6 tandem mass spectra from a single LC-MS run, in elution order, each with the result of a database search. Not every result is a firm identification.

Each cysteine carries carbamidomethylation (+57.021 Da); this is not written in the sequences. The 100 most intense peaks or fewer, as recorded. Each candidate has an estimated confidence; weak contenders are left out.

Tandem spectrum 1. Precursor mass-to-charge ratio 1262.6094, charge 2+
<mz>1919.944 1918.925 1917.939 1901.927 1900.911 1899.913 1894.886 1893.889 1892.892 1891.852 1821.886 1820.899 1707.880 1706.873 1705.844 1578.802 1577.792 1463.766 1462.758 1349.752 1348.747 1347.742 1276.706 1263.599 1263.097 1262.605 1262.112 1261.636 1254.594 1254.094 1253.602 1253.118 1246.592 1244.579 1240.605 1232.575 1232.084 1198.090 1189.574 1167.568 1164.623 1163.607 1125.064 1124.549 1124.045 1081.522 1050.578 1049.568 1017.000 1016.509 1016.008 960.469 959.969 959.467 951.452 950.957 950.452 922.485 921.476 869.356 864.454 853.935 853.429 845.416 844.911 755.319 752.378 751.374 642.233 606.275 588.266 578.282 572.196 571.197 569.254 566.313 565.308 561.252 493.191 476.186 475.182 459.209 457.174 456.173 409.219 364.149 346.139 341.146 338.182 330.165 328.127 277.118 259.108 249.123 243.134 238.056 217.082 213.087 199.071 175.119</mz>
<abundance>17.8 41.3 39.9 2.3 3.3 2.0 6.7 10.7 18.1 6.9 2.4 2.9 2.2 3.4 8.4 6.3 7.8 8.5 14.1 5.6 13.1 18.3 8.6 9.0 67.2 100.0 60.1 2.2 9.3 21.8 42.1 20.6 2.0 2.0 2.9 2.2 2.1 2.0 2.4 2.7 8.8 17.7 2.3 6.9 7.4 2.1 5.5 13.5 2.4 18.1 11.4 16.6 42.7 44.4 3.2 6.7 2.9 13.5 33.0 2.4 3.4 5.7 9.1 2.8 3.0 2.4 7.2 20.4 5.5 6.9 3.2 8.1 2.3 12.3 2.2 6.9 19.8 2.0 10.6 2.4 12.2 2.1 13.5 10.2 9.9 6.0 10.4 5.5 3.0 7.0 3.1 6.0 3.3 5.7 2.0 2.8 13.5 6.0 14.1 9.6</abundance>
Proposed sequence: EFSELPDQDDALNKGIGEGVAYR at M+1
Confidence: 99%
Matched intensity: 62%
Order not shown by the fragments: E1-F2, P6-D7, G17-E18, G19-V20
Fragment ions:
* 175.119 = y1 +R
* 338.182 = y2 +Y
* 409.219 = y3 +A
* 565.308 = y5 +GV
* 751.374 = y7 +GE
* 864.454 = y8 +I
* 921.476 = y9 +G
* 1049.568 = y10 +K
* 1163.607 = y11 +N
* 1276.706 = y12 +L
* 1347.742 = y13 +A
* 1462.758 = y14 +D
* 1577.792 = y15 +D
* 1705.844 = y16 +Q
* 853.429 = y16²⁺
* 1917.939 = y18 +PD
* 959.467 = y18²⁺
* 1016.008 = y19²⁺ +L
* 1124.045 = y21²⁺ +SE
* 277.118 = b2 +EF
* 364.149 = b3 +S
* 493.191 = b4 +E
* 606.275 = b5 +L
* 844.911 = y16-NH3²⁺
* 1899.913 = y18-H2O
* 1900.911 = y18-NH3
* 950.452 = y18-H2O²⁺
* 950.957 = y18-NH3²⁺
* 259.108 = b2-H2O
* 346.139 = b3-H2O
* 475.182 = b4-H2O
* 588.266 = b5-H2O
* 249.123 = a2
* 578.282 = a5
* 1253.602 = parent-NH3²⁺
* 199.071 = SE-H2O internal
* 213.087 = PD internal
* 217.082 = SE internal
* 243.134 = EL internal
* 330.165 = SEL internal
* 341.146 = PDQ internal
* 456.173 = PDQD internal
* 571.197 = PDQDD internal
* 642.233 = PDQDDA internal
* 476.186 = b4-H2O isotope
* 566.313 = y5 isotope
* 572.196 = PDQDD internal isotope
* 752.378 = y7 isotope
* 845.416 = y16-NH3²⁺ isotope
* 853.935 = y16²⁺ isotope
* 922.485 = y9 isotope
* 951.452 = y18-NH3²⁺ isotope
* 959.969 = y18²⁺ isotope
* 960.469 = y18²⁺ 2nd isotope
* 1016.509 = y19²⁺ isotope
* 1050.578 = y10 isotope
* 1124.549 = y21²⁺ isotope
* 1254.094 = parent-NH3²⁺ isotope
* 1254.594 = parent-NH3²⁺ 2nd isotope
* 1348.747 = y13 isotope
* 1349.752 = y13 2nd isotope
* 1463.766 = y14 isotope
* 1578.802 = y15 isotope
* 1901.927 = y18-NH3 isotope

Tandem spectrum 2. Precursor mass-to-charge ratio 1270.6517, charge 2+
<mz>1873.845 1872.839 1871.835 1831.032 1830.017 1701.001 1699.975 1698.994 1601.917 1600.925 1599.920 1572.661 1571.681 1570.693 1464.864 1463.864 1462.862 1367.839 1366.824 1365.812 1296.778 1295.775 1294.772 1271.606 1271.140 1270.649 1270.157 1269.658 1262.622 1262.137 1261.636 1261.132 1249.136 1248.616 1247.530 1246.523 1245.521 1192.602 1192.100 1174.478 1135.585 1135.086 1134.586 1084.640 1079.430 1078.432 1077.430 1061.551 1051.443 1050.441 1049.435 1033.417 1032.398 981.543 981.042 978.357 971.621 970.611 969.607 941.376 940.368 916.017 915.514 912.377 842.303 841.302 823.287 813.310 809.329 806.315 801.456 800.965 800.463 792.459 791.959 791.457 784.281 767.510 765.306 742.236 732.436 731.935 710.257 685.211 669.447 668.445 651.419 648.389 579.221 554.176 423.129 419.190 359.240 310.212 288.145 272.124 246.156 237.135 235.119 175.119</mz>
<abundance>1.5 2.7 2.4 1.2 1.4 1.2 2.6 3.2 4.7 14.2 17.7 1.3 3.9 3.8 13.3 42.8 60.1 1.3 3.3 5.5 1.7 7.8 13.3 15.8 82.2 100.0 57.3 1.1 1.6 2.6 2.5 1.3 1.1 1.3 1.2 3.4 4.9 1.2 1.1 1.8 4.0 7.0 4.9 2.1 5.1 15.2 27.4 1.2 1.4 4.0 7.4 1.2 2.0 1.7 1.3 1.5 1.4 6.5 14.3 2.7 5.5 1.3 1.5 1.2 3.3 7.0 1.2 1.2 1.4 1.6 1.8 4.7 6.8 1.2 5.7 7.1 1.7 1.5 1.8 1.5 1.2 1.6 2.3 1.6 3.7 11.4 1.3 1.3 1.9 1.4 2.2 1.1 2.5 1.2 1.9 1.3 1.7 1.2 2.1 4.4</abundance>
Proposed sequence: GVDFCMMVHPAPIDTTVPLVLAR at M+1
Confidence: 99%
Matched intensity: 59%
Order not shown by the fragments: G1-V2, P12-I13, P18-V20
Fragment ions:
* 175.119 = y1 +R
* 246.156 = y2 +A
* 359.240 = y3 +L
* 668.445 = y6 +PLV
* 767.510 = y7 +V
* 969.607 = y9 +TT
* 1084.640 = y10 +D
* 1294.772 = y12 +PI
* 1365.812 = y13 +A
* 1462.862 = y14 +P
* 731.935 = y14²⁺
* 1599.920 = y15 +H
* 800.463 = y15²⁺
* 1698.994 = y16 +V
* 1830.017 = y17 +M
* 915.514 = y17²⁺
* 981.042 = y18²⁺ +M
* 1134.586 = y20²⁺ +FC
* 1192.100 = y21²⁺ +D
* 272.124 = b3 +GVD
* 419.190 = b4 +F
* 579.221 = b5 +C
* 710.257 = b6 +M
* 841.302 = b7 +M
* 940.368 = b8 +V
* 1077.430 = b9 +H
* 1174.478 = b10 +P
* 1245.521 = b11 +A
* 1570.693 = b14 +PID
* 1871.835 = b17 +TTV
* 651.419 = y6-NH3
* 791.457 = y15-H2O²⁺
* 823.287 = b7-H2O
* 813.310 = a7
* 912.377 = a8
* 1049.435 = a9
* 1261.132 = parent-H2O²⁺
* 1261.636 = parent-NH3²⁺
* 235.119 = HP internal
* 237.135 = VH internal
* 310.212 = VPL internal
* 554.176 = DFCM internal
* 669.447 = y6 isotope
* 732.436 = y14²⁺ isotope
* 791.959 = y15-H2O²⁺ isotope
* 792.459 = y15-H2O²⁺ 2nd isotope
* 800.965 = y15²⁺ isotope
* 842.303 = b7 isotope
* 916.017 = y17²⁺ isotope
* 941.376 = b8 isotope
* 970.611 = y9 isotope
* 971.621 = y9 2nd isotope
* 981.543 = y18²⁺ isotope
* 1050.441 = a9 isotope
* 1051.443 = a9 2nd isotope
* 1078.432 = b9 isotope
* 1079.430 = b9 2nd isotope
* 1135.086 = y20²⁺ isotope
* 1135.585 = y20²⁺ 2nd isotope
* 1192.602 = y21²⁺ isotope
* 1246.523 = b11 isotope
* 1247.530 = b11 2nd isotope
* 1262.137 = parent-NH3²⁺ isotope
* 1295.775 = y12 isotope
* 1296.778 = y12 2nd isotope
* 1366.824 = y13 isotope
* 1367.839 = y13 2nd isotope
* 1463.864 = y14 isotope
* 1464.864 = y14 2nd isotope
* 1600.925 = y15 isotope
* 1601.917 = y15 2nd isotope
* 1831.032 = y17 isotope
* 1872.839 = b17 isotope
* 1873.845 = b17 2nd isotope

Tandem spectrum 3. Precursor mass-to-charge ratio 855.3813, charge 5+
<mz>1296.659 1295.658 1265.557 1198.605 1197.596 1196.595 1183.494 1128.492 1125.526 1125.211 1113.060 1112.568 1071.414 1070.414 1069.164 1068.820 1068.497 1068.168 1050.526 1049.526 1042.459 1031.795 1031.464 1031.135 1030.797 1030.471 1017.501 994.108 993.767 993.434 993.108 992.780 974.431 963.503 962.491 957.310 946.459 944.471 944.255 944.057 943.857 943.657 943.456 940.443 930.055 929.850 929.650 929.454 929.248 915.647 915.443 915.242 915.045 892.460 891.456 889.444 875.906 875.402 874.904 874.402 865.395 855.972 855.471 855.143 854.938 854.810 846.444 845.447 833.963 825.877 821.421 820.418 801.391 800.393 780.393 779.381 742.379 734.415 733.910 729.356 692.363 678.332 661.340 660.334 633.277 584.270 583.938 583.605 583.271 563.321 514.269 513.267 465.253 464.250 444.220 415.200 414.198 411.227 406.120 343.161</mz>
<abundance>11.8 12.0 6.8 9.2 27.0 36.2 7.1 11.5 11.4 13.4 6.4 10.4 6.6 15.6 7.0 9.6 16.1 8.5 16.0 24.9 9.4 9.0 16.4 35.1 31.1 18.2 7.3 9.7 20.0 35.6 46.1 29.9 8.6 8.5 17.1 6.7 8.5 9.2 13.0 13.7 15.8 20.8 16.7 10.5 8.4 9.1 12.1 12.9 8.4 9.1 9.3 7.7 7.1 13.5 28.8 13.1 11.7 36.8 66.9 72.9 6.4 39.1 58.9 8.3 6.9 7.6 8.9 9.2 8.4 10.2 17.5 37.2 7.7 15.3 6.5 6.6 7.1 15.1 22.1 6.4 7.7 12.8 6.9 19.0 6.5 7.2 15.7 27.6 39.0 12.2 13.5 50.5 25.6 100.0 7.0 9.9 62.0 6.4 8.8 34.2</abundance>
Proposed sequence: NCMSEFMGLILGSYEAKEEGFMPGGASLHSMMTPHGPDR at M+1
Confidence: 99%
Matched intensity: 37%
Order not shown by the fragments: N1-M3, S4-L9, G12-M22, G24-L28, S30-M32, P34-H35, G36-R39
Fragment ions:
* 444.220 = y4
* 678.332 = y6 +PH
* 779.381 = y7 +T
* 1128.492 = y10 +SMM
* 1265.557 = y11 +H
* 633.277 = y11²⁺
* 825.877 = y16²⁺
* 874.402 = y17²⁺ +P
* 583.271 = y17³⁺
* 992.780 = y28³⁺
* 1030.471 = y29³⁺ +L
* 1068.168 = y30³⁺ +I
* 406.120 = b3 +NCM
* 1070.414 = b9
* 1183.494 = b10 +I
* 660.334 = y6-H2O
* 865.395 = y17-H2O²⁺
* 583.605 = y17³⁺ isotope
* 583.938 = y17³⁺ 2nd isotope
* 584.270 = y17³⁺ 3rd isotope
* 661.340 = y6-H2O isotope
* 874.904 = y17²⁺ isotope
* 875.402 = y17²⁺ 2nd isotope
* 875.906 = y17²⁺ 3rd isotope
* 993.108 = y28³⁺ isotope
* 993.434 = y28³⁺ 2nd isotope
* 993.767 = y28³⁺ 3rd isotope
* 1030.797 = y29³⁺ isotope
* 1031.135 = y29³⁺ 2nd isotope
* 1031.464 = y29³⁺ 3rd isotope
* 1068.497 = y30³⁺ isotope
* 1071.414 = b9 isotope

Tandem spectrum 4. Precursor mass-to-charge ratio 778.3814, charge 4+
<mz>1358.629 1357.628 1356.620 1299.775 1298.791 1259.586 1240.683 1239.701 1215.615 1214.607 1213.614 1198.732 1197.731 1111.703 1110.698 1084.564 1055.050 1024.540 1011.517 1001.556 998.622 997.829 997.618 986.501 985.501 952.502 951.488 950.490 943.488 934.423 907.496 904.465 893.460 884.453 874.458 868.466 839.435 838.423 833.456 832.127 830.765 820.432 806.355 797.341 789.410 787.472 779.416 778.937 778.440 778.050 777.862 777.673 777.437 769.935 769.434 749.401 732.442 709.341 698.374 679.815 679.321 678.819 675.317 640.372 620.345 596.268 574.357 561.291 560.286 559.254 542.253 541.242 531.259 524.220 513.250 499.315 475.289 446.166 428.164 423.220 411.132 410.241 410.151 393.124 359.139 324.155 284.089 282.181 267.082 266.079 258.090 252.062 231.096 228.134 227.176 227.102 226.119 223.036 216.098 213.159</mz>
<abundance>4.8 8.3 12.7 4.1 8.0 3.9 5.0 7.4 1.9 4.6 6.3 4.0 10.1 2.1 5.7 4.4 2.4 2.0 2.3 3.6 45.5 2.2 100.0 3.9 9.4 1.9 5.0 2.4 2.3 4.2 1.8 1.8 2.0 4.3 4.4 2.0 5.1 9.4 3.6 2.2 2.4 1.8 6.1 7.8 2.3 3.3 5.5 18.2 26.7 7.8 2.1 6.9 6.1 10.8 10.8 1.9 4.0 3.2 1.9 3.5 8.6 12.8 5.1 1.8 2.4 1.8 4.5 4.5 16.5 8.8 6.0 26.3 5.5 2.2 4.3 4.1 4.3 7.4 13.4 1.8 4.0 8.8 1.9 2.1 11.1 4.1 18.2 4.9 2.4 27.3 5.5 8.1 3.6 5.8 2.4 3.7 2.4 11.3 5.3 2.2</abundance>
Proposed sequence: LVGDPNLEFVEMPALQPPEVQMDPNMAK at M+1
Confidence: 90%
Matched intensity: 18%
Order not shown by the fragments: L1-V2, G3-E8, M12-Q16, P18-V20, P24-K28
Fragment ions:
* 560.286 = y5
* 675.317 = y6 +D
* 806.355 = y7 +M
* 934.423 = y8 +Q
* 1259.586 = y11 +PEV
* 1356.620 = y12 +P
* 678.819 = y12²⁺
* 213.159 = b2 +LV
* 838.423 = b8
* 985.501 = b9 +F
* 1084.564 = b10 +V
* 1213.614 = b11 +E
* 820.432 = b8-H2O
* 561.291 = y5 isotope
* 679.321 = y12²⁺ isotope
* 986.501 = b9 isotope
* 1214.607 = b11 isotope
* 1215.615 = b11 2nd isotope
* 1357.628 = y12 isotope
* 1358.629 = y12 2nd isotope

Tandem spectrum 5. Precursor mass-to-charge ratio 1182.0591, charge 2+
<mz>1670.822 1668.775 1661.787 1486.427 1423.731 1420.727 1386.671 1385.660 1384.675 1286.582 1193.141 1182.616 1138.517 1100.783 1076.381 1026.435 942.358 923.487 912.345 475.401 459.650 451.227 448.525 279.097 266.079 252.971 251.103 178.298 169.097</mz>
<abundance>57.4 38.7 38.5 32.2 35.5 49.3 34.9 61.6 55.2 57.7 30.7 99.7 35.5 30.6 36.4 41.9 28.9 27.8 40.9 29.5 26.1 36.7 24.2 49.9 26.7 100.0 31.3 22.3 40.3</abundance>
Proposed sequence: DYFPAVN[Deamidated]GIVFIIDCADFER at M+1
Confidence: 55%
Close rivals: DYFPAVNGIVFIIDCADFER at M+2 [25%]
Fragment ions for the first candidate:
* 451.227 = y3 +FER
* 912.345 = y7
* 1138.517 = y9 +II
* 1384.675 = y11 +VF
* 279.097 = b2 +DY
* 251.103 = a2

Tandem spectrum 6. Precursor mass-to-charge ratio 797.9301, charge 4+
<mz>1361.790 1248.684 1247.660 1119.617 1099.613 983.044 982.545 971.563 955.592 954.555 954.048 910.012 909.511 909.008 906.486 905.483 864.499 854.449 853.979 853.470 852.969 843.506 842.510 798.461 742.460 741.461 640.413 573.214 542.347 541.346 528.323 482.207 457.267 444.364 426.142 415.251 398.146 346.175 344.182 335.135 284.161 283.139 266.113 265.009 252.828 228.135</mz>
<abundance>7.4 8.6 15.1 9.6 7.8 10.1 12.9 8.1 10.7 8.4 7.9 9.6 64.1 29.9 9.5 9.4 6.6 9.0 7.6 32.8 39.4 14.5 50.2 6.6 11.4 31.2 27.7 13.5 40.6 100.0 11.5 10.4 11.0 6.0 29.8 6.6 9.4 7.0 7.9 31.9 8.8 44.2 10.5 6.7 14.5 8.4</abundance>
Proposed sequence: STLLTNLAGVYSEVAAYEFTTLTTVPGVIR at M+2
Confidence: 55%
Fragment ions:
* 541.346 = y5
* 640.413 = y6 +V
* 741.461 = y7 +T
* 842.510 = y8 +T
* 955.592 = y9 +L
* 415.251 = b4
* 284.161 = b3-H2O
* 228.135 = AGV internal
* 542.347 = y5 isotope
* 742.460 = y7 isotope
* 843.506 = y8 isotope

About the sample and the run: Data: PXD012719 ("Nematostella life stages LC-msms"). The sample derives from Nematostella vectensis. Peptides were produced with trypsin as the protease. Instrument: Q Exactive (fragmentation by HCD).